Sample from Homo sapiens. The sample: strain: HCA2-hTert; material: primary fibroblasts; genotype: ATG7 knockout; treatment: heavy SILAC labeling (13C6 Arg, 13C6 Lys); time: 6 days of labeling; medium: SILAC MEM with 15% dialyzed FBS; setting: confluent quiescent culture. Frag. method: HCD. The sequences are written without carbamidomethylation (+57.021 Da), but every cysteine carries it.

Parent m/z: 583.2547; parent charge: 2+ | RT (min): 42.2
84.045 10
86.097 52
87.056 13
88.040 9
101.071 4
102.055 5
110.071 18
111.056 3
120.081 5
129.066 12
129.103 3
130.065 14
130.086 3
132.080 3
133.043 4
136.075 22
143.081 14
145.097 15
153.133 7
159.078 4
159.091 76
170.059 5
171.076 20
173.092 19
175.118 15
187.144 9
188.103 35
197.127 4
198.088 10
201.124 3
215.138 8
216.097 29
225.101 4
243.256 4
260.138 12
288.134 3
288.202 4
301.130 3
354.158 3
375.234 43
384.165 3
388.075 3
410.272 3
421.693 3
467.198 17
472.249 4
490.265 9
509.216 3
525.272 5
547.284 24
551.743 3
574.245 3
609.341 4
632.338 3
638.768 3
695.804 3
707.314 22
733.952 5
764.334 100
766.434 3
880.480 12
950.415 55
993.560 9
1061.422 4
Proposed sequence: NTWGCGN(+0.98)SLR, 0.99
Molecular formula: C47H72N16O17S | Bond coverage: 8 of 9 | From protein: Prelamin-A/C (LMNA, P02545) | Location: 518-527 | Species: Homo sapiens | Precursor neutral mass: 1164.495 Da | Order not fixed by the main ion series: N1-T2
Matched peaks: imm. L/I 86.097, a1 87.056, imm. C(cam) 133.043, imm. W 159.091, y1 175.118, a2 188.103, b2-H2O 198.088, SL internal 201.124, b2 216.097, TW-CO internal 260.138, TW internal 288.134, y2 288.202, y6++ 354.158, y3 375.234, b3-H2O 384.165, y8-NH3++ 467.198, y4-H2O 472.249, y4 490.265, y5 547.284, precursor-H2O++ 574.245, y6 707.314, y7 764.334, y8 950.415